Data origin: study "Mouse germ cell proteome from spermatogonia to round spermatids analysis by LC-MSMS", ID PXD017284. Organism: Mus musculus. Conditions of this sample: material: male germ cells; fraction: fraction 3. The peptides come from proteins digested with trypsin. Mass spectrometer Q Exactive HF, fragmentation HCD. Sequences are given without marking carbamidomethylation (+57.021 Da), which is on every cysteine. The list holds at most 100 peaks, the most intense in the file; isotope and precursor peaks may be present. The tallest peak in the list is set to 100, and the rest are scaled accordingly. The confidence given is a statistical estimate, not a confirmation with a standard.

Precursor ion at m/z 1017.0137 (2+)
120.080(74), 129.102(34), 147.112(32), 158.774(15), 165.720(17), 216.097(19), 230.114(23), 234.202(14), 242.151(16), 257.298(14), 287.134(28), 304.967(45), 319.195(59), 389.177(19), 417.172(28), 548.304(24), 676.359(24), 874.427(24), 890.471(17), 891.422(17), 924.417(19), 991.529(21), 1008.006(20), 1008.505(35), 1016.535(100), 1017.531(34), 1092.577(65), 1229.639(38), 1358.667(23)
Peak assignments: y1 (147.112) | y3 (319.195) | y5 (548.304) | y6 (676.359) | y9 (991.529) | y10 (1092.577) | y11 (1229.639) | y12 (1358.667) | b2 (216.097) | b3 (287.134) | y1-H2O (129.102) | b4-NH3 (417.172) | b8-NH3 (924.417) | precursor-H2O²⁺ (1008.006) | precursor-NH3²⁺ (1008.505) | int(QT) (230.114) | imm. F (120.080)
Rank 1: QSAFLQEHTTTLQTQTAK
Confidence: almost certain
Precursor mass error: -4.8 ppm
Matched intensity: 63%
Backbone bonds with an ion: 10 of 17
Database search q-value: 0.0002
Measured neutral mass: 2032.013 Da